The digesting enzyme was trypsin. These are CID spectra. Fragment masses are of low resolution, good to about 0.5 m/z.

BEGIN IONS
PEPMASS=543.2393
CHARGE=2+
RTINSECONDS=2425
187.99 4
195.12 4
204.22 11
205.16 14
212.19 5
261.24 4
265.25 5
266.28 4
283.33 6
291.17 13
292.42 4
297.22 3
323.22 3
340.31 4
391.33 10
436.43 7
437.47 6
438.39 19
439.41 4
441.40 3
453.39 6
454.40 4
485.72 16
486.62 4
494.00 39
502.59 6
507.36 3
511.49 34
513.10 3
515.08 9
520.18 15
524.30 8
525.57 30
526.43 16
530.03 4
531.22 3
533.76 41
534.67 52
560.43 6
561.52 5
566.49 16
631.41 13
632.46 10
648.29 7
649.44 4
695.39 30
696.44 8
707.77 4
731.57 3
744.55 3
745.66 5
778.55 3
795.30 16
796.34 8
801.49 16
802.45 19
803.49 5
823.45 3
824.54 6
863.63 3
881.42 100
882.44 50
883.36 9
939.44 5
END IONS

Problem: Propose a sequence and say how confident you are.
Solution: GM(+15.99)WEQFSGK
Match confidence: confident, 99%

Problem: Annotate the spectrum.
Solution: 204.22 (y2); 205.16 (b2); 291.17 (y3); 391.33 (b3); 438.39 (y4); 439.41 (y4 isotope); 515.08 (y8^2); 520.18 (b4); 534.67 (parent-H2O^2); 566.49 (y5); 631.41 (b5-NH3); 648.29 (b5); 695.39 (y6); 696.44 (y6 isotope); 795.30 (b6); 796.34 (b6 isotope); 863.63 (y7-H2O); 881.42 (y7); 939.44 (b8)

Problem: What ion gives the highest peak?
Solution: Ion y7 is the peak at m/z 881.42: the last 7 residues (WEQFSGK), charge 1+.

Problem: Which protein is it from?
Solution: Isoleucine--tRNA ligase (ileS, A0A1M6B3W7, Butyrivibrio fibrisolvens), residues 129 to 137.

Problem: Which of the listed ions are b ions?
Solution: b2, b3, b4, b5, b6 and b8.

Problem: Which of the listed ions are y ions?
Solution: y2, y3, y4, y5, y6, y7 and y8.